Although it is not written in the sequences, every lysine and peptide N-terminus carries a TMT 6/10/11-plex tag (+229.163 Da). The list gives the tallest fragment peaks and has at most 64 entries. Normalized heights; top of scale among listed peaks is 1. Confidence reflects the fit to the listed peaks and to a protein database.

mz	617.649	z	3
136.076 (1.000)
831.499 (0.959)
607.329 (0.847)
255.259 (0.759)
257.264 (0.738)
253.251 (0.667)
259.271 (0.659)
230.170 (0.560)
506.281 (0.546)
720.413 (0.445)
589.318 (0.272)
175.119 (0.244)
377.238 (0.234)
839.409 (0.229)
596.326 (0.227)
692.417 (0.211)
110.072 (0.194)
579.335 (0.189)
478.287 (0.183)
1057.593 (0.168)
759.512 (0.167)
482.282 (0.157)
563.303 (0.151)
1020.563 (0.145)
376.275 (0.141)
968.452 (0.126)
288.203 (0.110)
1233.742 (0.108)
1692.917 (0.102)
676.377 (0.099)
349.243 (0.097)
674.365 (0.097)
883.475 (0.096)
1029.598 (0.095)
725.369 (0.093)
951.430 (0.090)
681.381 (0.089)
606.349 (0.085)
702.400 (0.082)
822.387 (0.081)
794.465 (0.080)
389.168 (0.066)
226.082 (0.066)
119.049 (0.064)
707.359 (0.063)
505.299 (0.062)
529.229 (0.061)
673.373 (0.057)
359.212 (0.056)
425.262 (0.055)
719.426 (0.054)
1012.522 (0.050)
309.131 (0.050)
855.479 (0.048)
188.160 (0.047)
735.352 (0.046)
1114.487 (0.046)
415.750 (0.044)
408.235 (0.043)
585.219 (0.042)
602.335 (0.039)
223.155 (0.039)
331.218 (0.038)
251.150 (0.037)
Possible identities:
1) FQ[Deamidated]TLYENENGHIR (confidence 99%)
Modifications: deamidation on Q2; Elemental formula: C79[13C]4H124N21[15N]O26; Theoretical neutral mass: 1849.9162 Da; Share of listed intensity explained: 53%; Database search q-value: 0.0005
Assignments:
136.076 (1.000) <Imm-Y>
831.499 (0.959) <?>
607.329 (0.847) <b3>
255.259 (0.759) <?>
257.264 (0.738) <?>
253.251 (0.667) <?>
259.271 (0.659) <?>
230.170 (0.560) <whole tag>
506.281 (0.546) <b2>
720.413 (0.445) <b4>
589.318 (0.272) <b3-18>
175.119 (0.244) <y1>
377.238 (0.234) <b1>
839.409 (0.229) <y7>
596.326 (0.227) <y5>
692.417 (0.211) <a4>
110.072 (0.194) <Imm-H>
579.335 (0.189) <a3>
478.287 (0.183) <a2>
1057.593 (0.168) <?>
759.512 (0.167) <?>
482.282 (0.157) <y4>
563.303 (0.151) <?>
1020.563 (0.145) <?>
376.275 (0.141) <?>
968.452 (0.126) <y8>
288.203 (0.110) <y2>
1233.742 (0.108) <?>
1692.917 (0.102) <?>
676.377 (0.099) <?>
349.243 (0.097) <a1>
674.365 (0.097) <?>
883.475 (0.096) <b5>
1029.598 (0.095) <?>
725.369 (0.093) <y6>
951.430 (0.090) <y8-17>
681.381 (0.089) <?>
606.349 (0.085) <?>
702.400 (0.082) <b4-18>
822.387 (0.081) <y7-17>
794.465 (0.080) <?>
389.168 (0.066) <?>
226.082 (0.066) <?>
119.049 (0.064) <?>
707.359 (0.063) <y6-18>
505.299 (0.062) <?>
529.229 (0.061) <?>
673.373 (0.057) <?>
359.212 (0.056) <?>
425.262 (0.055) <y3>
719.426 (0.054) <?>
1012.522 (0.050) <b6>
309.131 (0.050) <int. NGH>
855.479 (0.048) <a5>
188.160 (0.047) <?>
735.352 (0.046) <?>
1114.487 (0.046) <y9-17>
415.750 (0.044) <?>
408.235 (0.043) <y3-17>
585.219 (0.042) <?>
602.335 (0.039) <?>
223.155 (0.039) <int. HI-28>
331.218 (0.038) <?>
251.150 (0.037) <int. HI>

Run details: The sample material stems from Lathyrus oleraceus subsp. oleraceus. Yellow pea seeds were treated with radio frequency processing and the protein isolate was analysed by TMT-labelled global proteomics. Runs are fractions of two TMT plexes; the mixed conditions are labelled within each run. The sample: material: seed protein isolate. Peptides were generated by digestion with trypsin. Acquisition instrument: Q Exactive.